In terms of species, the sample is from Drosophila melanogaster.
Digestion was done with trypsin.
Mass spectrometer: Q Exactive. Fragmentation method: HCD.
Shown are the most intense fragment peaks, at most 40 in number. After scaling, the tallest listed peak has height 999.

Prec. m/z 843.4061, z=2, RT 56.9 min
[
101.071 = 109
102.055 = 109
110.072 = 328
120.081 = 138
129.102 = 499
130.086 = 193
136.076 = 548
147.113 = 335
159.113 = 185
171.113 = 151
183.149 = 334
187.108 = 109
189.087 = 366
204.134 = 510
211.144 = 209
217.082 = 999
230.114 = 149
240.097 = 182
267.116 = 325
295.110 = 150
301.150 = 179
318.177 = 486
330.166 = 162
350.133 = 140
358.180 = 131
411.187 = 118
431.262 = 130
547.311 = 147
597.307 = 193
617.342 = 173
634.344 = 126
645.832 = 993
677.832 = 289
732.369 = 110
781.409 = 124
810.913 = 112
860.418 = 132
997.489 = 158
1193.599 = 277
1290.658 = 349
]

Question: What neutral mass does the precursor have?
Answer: Subtract 1.00728 from the m/z and multiply the result by 2: 1684.798 Da.

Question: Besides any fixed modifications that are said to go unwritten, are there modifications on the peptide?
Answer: No reportable modification.

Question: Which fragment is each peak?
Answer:
120.081 immonium F
129.102 y1-H2O
130.086 y1-NH3
136.076 immonium Y
147.113 y1
267.116 a2
295.110 b2
411.187 internal PPTD
547.311 y5
597.307 y11++
634.344 y6
645.832 y12++
781.409 y7
1193.599 y11
1290.658 y12

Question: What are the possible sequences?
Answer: MYTPPTDVFSPTTTK
Assignment confidence: 99%